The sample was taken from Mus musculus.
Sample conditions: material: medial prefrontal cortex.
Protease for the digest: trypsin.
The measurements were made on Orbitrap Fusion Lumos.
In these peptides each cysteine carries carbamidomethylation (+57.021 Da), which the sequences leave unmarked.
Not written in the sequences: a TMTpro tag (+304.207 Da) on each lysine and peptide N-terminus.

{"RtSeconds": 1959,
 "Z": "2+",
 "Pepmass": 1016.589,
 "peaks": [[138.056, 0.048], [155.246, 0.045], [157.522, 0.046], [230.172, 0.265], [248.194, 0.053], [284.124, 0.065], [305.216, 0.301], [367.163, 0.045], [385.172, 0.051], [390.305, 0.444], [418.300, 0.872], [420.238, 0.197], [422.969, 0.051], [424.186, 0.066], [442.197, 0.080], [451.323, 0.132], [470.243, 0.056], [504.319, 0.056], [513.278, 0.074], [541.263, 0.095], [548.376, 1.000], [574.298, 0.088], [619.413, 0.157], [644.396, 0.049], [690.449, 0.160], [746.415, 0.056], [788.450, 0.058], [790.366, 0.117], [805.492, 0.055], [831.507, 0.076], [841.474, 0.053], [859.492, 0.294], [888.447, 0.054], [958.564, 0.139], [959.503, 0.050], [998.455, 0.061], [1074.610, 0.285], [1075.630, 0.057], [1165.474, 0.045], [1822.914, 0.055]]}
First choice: IPEGSAVPATDAAPK
Estimated confidence: 99%
Mods: only the fixed ones | Chemical formula: C78[13C]14H152N18[15N]4O28 | Calculated mass: 2031.1498 Da | Matched intensity: 71%
Peak labels: 284.124: int. PEG, 305.216: whole tag, 385.172: int. PATD, 390.305: a1, 418.300: b1, 442.197: int. PEGSA, 451.323: y1, 541.263: int. PEGSAV, 548.376: y2, 619.413: y3, 644.396: b3, 690.449: y4, 788.450: b5, 841.474: b6-H2O, 859.492: b6, 958.564: b7, 1074.610: y8